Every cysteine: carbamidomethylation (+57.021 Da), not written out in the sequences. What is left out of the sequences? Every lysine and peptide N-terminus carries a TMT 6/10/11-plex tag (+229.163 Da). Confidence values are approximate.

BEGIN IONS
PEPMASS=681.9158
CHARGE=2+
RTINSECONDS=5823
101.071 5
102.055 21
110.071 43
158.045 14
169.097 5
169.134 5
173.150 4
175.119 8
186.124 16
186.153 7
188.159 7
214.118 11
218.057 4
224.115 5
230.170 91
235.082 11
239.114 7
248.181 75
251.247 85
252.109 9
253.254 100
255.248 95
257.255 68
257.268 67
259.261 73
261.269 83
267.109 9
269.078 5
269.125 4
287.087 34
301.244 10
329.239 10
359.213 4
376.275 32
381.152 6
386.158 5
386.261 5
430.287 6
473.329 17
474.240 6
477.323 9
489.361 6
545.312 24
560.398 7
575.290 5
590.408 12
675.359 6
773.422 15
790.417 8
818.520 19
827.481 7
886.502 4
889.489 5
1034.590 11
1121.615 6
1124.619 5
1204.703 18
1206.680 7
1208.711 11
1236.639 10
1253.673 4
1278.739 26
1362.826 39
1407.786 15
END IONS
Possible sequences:
  VTN(+0.98)EVITK, probability 0.75
Fragment matches: y(1) +K at 376.275; y(2) +T at 477.323; y(3) +I at 590.408; y(5) +EV at 818.520; y(7) +TN(+0.98) at 1034.590; b(1) +V at 329.239; b(2) +T at 430.287; b(3) +N(+0.98) at 545.312; b(5) +EV at 773.422; b(6) +I at 886.502; a(1) at 301.244; precursor at 1362.826; immonium E at 102.055; cleaved tag at 230.170

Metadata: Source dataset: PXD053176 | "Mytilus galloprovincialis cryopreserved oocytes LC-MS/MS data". The sample material stems from Mytilus galloprovincialis. Conditions of this sample: material: oocytes; multiplexed conditions: seawater control, DMSO 1.5 M, ethylene glycol 1.5 M, each cryoprotectant with flash freezing or monitored slow freezing; fraction: 3. The peptides result from digestion with trypsin. The experiment used LTQ Orbitrap Elite as its mass spectrometer.